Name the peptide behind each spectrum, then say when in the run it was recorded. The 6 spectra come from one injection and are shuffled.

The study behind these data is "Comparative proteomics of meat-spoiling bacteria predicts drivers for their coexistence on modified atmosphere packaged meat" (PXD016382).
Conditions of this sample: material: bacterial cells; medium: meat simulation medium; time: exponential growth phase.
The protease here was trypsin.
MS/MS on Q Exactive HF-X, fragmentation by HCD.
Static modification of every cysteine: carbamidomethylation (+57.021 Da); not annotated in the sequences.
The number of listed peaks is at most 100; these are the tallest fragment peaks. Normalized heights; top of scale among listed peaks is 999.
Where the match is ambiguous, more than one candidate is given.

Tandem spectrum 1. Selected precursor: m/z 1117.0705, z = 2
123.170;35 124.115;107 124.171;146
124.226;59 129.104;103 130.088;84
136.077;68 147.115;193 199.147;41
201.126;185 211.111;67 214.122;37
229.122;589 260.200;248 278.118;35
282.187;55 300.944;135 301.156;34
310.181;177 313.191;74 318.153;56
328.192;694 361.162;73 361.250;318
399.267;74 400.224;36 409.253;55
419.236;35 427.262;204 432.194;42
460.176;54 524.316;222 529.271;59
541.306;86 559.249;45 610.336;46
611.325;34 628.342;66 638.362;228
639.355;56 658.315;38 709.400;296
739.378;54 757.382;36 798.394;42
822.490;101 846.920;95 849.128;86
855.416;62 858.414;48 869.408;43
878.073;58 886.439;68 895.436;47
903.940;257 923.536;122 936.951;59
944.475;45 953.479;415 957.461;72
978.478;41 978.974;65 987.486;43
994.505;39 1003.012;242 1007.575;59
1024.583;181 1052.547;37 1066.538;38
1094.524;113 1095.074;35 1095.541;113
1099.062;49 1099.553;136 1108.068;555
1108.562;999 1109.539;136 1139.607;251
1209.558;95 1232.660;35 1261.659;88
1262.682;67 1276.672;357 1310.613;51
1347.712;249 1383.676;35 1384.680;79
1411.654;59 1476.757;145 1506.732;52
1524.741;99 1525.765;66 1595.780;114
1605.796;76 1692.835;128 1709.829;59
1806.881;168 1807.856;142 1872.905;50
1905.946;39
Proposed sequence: EVVVNSEEAHDTTLANYTIK (99%)
Peak identities:
- y1-H2O, 129.104
- y1-NH3, 130.088
- imm. Y, 136.077
- y1, 147.115
- internal VV, 199.147
- a2, 201.126
- b2-H2O, 211.111
- internal VN, 214.122
- b2, 229.122
- y2, 260.200
- internal NY, 278.118
- internal VNS, 301.156
- b3-H2O, 310.181
- internal VVN, 313.191
- b3, 328.192
- y3, 361.250
- a4, 399.267
- internal VVNS, 400.224
- b4-H2O, 409.253
- b4, 427.262
- internal NSEE, 460.176
- y4, 524.316
- b5, 541.306
- b6, 628.342
- y5, 638.362
- y6, 709.400
- b7-H2O, 739.378
- b7, 757.382
- b15^2+, 798.394
- y7, 822.490
- y15^2+, 846.920
- b16^2+, 855.416
- b8-NH3, 869.408
- y16-NH3^2+, 895.436
- y16^2+, 903.940
- y8, 923.536
- b17^2+, 936.951
- y17-H2O^2+, 944.475
- y17^2+, 953.479
- b9, 957.461
- y18-NH3^2+, 994.505
- y18^2+, 1003.012
- y9, 1024.583
- y19^2+, 1052.547
- a10, 1066.538
- b10, 1094.524
- prec-H2O^2+, 1108.068
- prec-NH3^2+, 1108.562
- y10, 1139.607
- b11, 1209.558
- y11, 1276.672
- b12, 1310.613
- y12, 1347.712
- b13, 1411.654
- y13, 1476.757
- b14-H2O, 1506.732
- b14, 1524.741
- b15, 1595.780
- y14, 1605.796
- y15, 1692.835
- b16, 1709.829
- y16, 1806.881
- b17, 1872.905
- y17, 1905.946
RT: 44.1 min

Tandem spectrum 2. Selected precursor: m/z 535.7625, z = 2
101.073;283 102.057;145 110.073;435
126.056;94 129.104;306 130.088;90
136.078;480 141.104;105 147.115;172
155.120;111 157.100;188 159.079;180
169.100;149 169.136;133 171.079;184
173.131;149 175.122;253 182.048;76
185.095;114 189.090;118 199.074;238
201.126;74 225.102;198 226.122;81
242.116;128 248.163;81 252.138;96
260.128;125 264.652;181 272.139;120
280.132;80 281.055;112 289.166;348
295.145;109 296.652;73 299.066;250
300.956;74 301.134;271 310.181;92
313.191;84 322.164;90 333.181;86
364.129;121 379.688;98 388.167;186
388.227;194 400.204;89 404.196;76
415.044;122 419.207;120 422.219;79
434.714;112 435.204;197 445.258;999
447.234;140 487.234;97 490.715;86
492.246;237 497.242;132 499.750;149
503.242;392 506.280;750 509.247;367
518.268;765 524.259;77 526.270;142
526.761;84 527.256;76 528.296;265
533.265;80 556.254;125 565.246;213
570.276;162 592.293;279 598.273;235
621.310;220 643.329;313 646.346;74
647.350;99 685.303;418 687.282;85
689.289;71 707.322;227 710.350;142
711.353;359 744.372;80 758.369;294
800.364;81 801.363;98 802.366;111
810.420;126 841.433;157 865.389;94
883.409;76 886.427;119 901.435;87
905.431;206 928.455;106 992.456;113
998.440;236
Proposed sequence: SPQHDPFSR (99%)
Peak identities:
- imm. Q, 101.073
- imm. H, 110.073
- a2, 157.100
- y1, 175.122
- b2, 185.095
- b3-H2O, 295.145
- y6^2+, 379.688
- y7-H2O^2+, 434.714
- y7-NH3^2+, 435.204
- y8^2+, 492.246
- y4, 506.280
- prec-H2O^2+, 526.761
- b5, 565.246
- y5, 621.310
- y6, 758.369
- y7, 886.427
Likely co-fragmented peptide: ESVYHSPTDM(ox)GVNR [z=3] - y2 289.166, y4 445.258, y5 592.293, y6 707.322, b7 800.364, y8 905.431, y9 992.456
RT: 28.7 min

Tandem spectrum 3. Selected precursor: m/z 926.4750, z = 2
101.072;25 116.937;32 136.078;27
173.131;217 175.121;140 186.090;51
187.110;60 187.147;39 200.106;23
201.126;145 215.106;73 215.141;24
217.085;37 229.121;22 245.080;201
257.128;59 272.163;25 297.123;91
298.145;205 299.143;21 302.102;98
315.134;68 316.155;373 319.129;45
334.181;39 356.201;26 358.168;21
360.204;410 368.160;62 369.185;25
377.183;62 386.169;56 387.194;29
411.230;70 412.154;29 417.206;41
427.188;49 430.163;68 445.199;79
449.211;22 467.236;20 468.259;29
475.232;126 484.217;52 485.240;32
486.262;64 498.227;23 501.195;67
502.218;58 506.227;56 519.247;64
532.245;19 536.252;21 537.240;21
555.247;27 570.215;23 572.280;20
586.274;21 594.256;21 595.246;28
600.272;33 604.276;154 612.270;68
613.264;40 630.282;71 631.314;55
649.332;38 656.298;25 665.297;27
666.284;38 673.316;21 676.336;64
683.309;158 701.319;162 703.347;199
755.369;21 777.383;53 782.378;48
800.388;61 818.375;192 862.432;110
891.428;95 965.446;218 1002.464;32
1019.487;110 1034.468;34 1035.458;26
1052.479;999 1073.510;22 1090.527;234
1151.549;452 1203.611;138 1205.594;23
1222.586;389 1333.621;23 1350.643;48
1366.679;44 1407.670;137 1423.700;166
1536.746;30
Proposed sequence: DVTIGYLAQNTGLESDR (99%)
Peak identities:
- imm. Q, 101.072
- imm. Y, 136.078
- y1, 175.121
- a2, 187.110
- b2, 215.106
- internal TIG, 272.163
- b3-H2O, 298.145
- b3, 316.155
- internal IGY, 334.181
- y3, 377.183
- internal GLES, 387.194
- b4-H2O, 411.230
- b5, 486.262
- y4, 506.227
- b6-H2O, 631.314
- b6, 649.332
- y6, 676.336
- y13-H2O^2+, 703.347
- y7, 777.383
- y8, 891.428
- y9-NH3, 1002.464
- y9, 1019.487
- y10-NH3, 1073.510
- y10, 1090.527
- y11, 1203.611
- y12, 1366.679
- y13, 1423.700
Likely co-fragmented peptide: SLDEGQAVSFDVEDGQR [z=2] - b2 201.126, y3 360.204, b4 445.199, y4 475.232, b5 502.218, y5 604.276, b6 630.282, b7 701.319, b8 800.388, y7 818.375, y8 965.446, y9 1052.479, y10 1151.549, y11 1222.586, y12 1350.643, y13 1407.670
RT: 52.8 min

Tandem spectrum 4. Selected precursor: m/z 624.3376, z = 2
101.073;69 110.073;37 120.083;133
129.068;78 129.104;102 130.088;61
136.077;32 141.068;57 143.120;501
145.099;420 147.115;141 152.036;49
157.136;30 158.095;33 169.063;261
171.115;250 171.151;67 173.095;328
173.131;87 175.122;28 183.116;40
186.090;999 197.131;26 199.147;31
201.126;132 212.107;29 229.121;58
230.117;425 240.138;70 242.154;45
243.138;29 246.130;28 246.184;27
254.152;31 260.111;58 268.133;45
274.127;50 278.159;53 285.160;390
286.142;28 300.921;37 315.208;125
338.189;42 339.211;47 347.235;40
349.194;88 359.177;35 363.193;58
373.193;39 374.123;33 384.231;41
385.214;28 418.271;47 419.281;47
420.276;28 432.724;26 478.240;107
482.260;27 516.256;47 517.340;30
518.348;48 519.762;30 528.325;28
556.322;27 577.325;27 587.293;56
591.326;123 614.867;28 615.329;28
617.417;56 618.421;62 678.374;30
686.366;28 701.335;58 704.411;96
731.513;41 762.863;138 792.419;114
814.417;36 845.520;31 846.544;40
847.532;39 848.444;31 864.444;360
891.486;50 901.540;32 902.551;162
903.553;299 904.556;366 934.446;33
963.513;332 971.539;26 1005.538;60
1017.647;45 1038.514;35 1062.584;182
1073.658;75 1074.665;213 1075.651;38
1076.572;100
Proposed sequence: GQVVCIIEAMK (99%)
Peak identities:
- imm. Q, 101.073
- y1-H2O, 129.104
- y1-NH3, 130.088
- y1, 147.115
- a2, 158.095
- b2-NH3, 169.063
- b2, 186.090
- b3-NH3, 268.133
- y2, 278.159
- b3, 285.160
- y3, 349.194
- internal VVC, 359.177
- internal VCI, 373.193
- b4, 384.231
- y7^2+, 432.724
- y4, 478.240
- y8^2+, 482.260
- internal CIIE, 516.256
- y5, 591.326
- prec-H2O^2+, 615.329
- y6, 704.411
- y7, 864.444
- y8, 963.513
- y9, 1062.584
RT: 52.7 min

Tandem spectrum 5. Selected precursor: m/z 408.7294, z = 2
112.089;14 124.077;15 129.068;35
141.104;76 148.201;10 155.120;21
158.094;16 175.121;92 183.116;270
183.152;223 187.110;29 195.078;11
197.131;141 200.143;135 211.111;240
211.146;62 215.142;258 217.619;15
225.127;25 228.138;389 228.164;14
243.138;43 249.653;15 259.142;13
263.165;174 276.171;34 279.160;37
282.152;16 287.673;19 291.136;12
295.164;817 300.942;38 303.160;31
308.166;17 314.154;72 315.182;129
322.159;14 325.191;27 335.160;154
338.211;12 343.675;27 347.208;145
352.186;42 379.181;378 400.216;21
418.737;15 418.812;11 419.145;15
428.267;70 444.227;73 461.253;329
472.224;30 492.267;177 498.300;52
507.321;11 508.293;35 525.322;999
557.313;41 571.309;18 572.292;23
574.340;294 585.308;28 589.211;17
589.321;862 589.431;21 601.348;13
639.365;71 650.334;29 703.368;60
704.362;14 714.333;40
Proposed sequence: INPIGM(ox)R (99%)
Peak identities:
- imm. R-NH3, 112.089
- y1-NH3, 158.094
- y1, 175.121
- internal PI-CO, 183.152
- a2, 200.143
- b2-NH3, 211.111
- internal PI, 211.146
- b2, 228.138
- y5-CH4SO^2+, 263.165
- y5^2+, 295.164
- b3-NH3, 308.166
- y3-CH4SO, 315.182
- y2, 322.159
- b3, 325.191
- y6-NH3^2+, 343.675
- y6^2+, 352.186
- y3, 379.181
- prec-NH3^2+, 400.216
- y4-CH4SO, 428.267
- y4, 492.267
- y5-CH4SO, 525.322
- y5-NH3, 572.292
- y5, 589.321
- y6-CH4SO, 639.365
- y6, 703.368
RT: 31.0 min

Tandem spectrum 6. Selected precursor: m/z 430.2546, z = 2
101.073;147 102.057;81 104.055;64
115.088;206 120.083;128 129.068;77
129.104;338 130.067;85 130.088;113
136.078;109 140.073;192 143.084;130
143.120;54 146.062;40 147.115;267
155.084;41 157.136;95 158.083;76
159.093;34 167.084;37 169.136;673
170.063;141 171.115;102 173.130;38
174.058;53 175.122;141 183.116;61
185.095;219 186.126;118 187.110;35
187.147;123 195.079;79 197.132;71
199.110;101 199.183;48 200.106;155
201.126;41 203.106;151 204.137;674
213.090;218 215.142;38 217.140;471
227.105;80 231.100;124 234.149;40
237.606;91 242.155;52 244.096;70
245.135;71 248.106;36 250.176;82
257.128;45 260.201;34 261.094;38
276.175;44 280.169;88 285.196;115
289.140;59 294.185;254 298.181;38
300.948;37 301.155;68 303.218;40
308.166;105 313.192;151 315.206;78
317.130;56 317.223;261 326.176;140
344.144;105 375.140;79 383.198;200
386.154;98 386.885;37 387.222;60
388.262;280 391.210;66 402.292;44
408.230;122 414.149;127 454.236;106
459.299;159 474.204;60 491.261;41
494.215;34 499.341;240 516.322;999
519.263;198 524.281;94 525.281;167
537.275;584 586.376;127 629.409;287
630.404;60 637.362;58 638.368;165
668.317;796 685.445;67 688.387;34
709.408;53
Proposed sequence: ETLGAAIGK (99%)
Peak identities:
- a1, 102.057
- y1-H2O, 129.104
- y1-NH3, 130.088
- y1, 147.115
- y2-H2O, 186.126
- y2-NH3, 187.110
- internal GAA, 200.106
- a2, 203.106
- y2, 204.137
- b2-H2O, 213.090
- b2, 231.100
- internal LGA, 242.155
- internal LGAA, 313.192
- y7^2+, 315.206
- y3, 317.223
- b3-H2O, 326.176
- b4-H2O, 383.198
- y4, 388.262
- b5-H2O, 454.236
- y5, 459.299
- y6, 516.322
- y7, 629.409
RT: 35.6 min